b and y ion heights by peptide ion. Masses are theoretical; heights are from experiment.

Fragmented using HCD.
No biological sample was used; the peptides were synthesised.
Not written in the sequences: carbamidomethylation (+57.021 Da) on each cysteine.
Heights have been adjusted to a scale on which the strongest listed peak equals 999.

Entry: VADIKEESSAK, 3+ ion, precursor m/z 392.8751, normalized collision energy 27
147.113 95 y1
171.113 130 b2
196.611 1 y4^2
218.150 40 y2
286.140 36 b3
305.182 26 y3
389.701 298 y7^2
392.214 100 y4
399.224 3 b4
446.243 565 y8^2
503.756 418 y9^2
521.257 99 y5
539.275 999 y10^2
650.299 415 y6
778.394 307 y7
891.478 32 y8
1006.505 5 y9

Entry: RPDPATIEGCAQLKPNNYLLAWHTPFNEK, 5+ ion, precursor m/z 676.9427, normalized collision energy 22
147.113 109 y1
254.161 68 b2
269.143 34 b5^2
319.666 163 b6^2
369.188 191 b3
376.208 75 b7^2
436.717 35 y7^2
440.730 186 b8^2
466.241 115 b4
469.241 71 b9^2
537.278 364 b5
565.275 88 y9^2
615.309 107 y15^3
621.817 167 y10^2
634.320 135 y5
638.326 999 b6
658.007 64 y16^3
695.702 90 y17^3
735.367 106 y6
738.388 141 y18^3
751.410 383 b7
762.067 306 y19^3
815.411 266 y20^3
834.418 794 y21^3
872.426 200 y7
877.432 681 y22^3
880.452 174 b8
916.462 72 b24^3
922.460 171 y15^2
937.474 63 b9
948.809 50 y24^3
948.813 50 b25^3

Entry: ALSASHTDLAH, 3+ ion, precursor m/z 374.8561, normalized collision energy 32
156.077 999 y1
185.128 92 b2
227.114 159 y2
228.116 9 y4^2
272.160 6 b3
340.198 54 y3
347.169 125 y6^2
390.685 94 y7^2
426.204 34 y8^2
455.225 65 y4
469.720 68 y9^2
526.262 20 y10^2
556.273 192 y5
693.331 46 y6
780.363 45 y7
783.363 33 b8
851.401 6 y8
938.433 7 y9

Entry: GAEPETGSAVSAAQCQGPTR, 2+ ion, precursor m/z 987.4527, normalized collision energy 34
129.066 63 b2
175.119 118 y1
430.241 175 y4
558.299 52 y5
718.330 228 y6
846.389 141 y7
858.902 122 y17^2
917.426 387 y8
988.463 311 y9
1075.495 999 y10
1174.563 515 y11
1245.600 298 y12
1332.632 206 y13
1389.654 447 y14
1490.702 240 y15
1619.744 40 y16

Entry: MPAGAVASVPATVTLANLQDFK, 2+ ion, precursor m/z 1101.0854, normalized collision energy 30
147.113 19 y1
229.101 42 b2
294.181 80 y2
300.138 111 b3
357.159 69 b4
409.208 39 y3
428.196 310 b5
527.265 339 b6
537.267 78 y4
598.302 197 b7
650.351 71 y5
685.334 139 b8
709.388 23 y13^2
764.394 157 y6
784.402 147 b9
835.431 141 y7
948.515 67 y8
1035.565 16 y21^2
1049.563 142 y9
1148.631 48 y10
1249.679 36 y11
1320.716 32 y12
1417.769 999 y13
1516.837 97 y14
1603.869 122 y15
1674.906 144 y16
1773.974 47 y17
1973.070 14 y20

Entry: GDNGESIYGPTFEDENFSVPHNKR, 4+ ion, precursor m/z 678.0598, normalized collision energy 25
173.056 90 b2
175.119 93 y1
287.099 39 b3
326.188 133 y5^2
344.120 62 b4
419.238 57 y7^2
473.163 87 b5
492.772 51 y8^2
540.258 107 y13^3
549.794 63 y9^2
554.316 26 y4
560.195 55 b6
606.292 999 y15^3
614.315 159 y10^2
625.299 334 y16^3
651.369 444 y5
671.829 557 y11^2
673.279 215 b7
679.654 304 y17^3
736.350 613 y12^2
789.373 27 y20^3
809.884 746 y13^2
836.342 74 b8
846.395 53 y22^3
860.408 353 y14^2
893.364 67 b9
908.934 457 y15^2
937.445 495 y16^2
1018.977 273 y17^2
1091.464 41 b11

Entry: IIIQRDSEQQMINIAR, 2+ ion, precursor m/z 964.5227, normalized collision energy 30
175.119 772 y1
227.175 276 b2
671.843 200 b11^2
739.446 578 b6
955.521 999 b8
973.525 641 y8
1189.599 573 y10
1304.626 327 y11
1455.762 124 b12
1753.927 141 b15

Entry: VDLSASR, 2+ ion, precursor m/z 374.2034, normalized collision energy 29
175.119 125 y1
215.103 310 b2
262.151 48 y2
267.156 17 y5^2
328.187 10 b3
333.188 185 y3
420.220 719 y4
533.304 999 y5
648.331 882 y6

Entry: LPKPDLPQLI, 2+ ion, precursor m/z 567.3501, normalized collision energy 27
132.102 141 y1
211.144 66 b2
245.186 479 y2
332.705 4 b6^2
339.239 84 b3
373.245 23 y3
381.231 99 b7^2
445.261 999 b8^2
470.297 262 y4
501.803 609 b9^2
510.808 232 y9^2
551.319 113 b5
583.381 27 y5
664.403 440 b6
761.456 41 b7
795.461 69 y7
889.514 880 b8
923.556 65 y8
1002.598 173 b9
1020.609 74 y9

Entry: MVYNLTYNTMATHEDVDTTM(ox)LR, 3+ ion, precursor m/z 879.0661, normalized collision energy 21
175.119 80 y1
231.116 453 b2
394.180 120 b3
508.222 120 b4
621.307 216 b5
667.306 66 y11^2
702.825 62 y12^2
722.354 128 b6
768.345 105 y13^2
818.869 67 y14^2
875.890 178 y15^2
885.417 58 b7
957.422 378 y16^2
999.460 69 b8
1007.946 999 y17^2
1064.488 227 y18^2
1121.509 334 y19^2
1203.041 523 y20^2
1232.558 74 y10